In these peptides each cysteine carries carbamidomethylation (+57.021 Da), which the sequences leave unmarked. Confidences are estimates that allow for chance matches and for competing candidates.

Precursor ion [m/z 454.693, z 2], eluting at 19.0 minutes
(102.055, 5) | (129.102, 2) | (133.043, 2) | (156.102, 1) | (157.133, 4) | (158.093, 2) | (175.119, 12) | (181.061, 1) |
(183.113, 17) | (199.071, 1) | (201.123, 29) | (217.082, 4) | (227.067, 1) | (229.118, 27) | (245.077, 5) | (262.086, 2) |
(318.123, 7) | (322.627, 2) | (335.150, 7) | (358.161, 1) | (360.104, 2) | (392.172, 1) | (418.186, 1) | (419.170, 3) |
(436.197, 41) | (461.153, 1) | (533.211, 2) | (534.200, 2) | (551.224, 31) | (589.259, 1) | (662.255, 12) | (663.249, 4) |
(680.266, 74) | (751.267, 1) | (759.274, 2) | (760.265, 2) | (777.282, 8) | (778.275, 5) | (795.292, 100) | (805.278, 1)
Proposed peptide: LDEDTCR 99%
PTMs: only the fixed ones
Elemental formula: C34H57N11O16S
Calculated monoisotopic mass: 907.3705 Da
Bonds covered: 6 of 6
Species: Entamoeba histolytica
Observed mass: 907.371 Da
Order not fixed by the main ion series: none
Explained peaks:
ion	m/z
y6	795.292
y5	680.266
y3	436.197
y4	551.224
a2	201.123
b2	229.118
y1	175.119
y5-H2O	662.255
y6-H2O	777.282
y2	335.150
y2-NH3	318.123
imm. E	102.055
DE internal	245.077
y6-NH3	778.275
DT internal	217.082
y3-NH3	419.170
imm. C(cam)	133.043
DED internal	360.104
y1-NH3	158.093
y4-NH3	534.200
TC internal	262.086
y4-H2O	533.211
DT-H2O internal	199.071
y3-H2O	418.186
DEDT internal	461.153
DE-H2O internal	227.067
b3	358.161

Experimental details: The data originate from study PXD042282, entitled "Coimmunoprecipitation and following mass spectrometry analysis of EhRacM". Taxonomy: Entamoeba histolytica HM-1:IMSS. Recorded for this sample: strain: HM-1:IMSS; material: trophozoites; genotype: empty vector (pEhEx-HA mock); treatment: DSP crosslinking; medium: BIS medium; extract: anti-HA co-immunoprecipitation eluate. Enzyme used for proteolysis: trypsin. MS used: Orbitrap Fusion Lumos.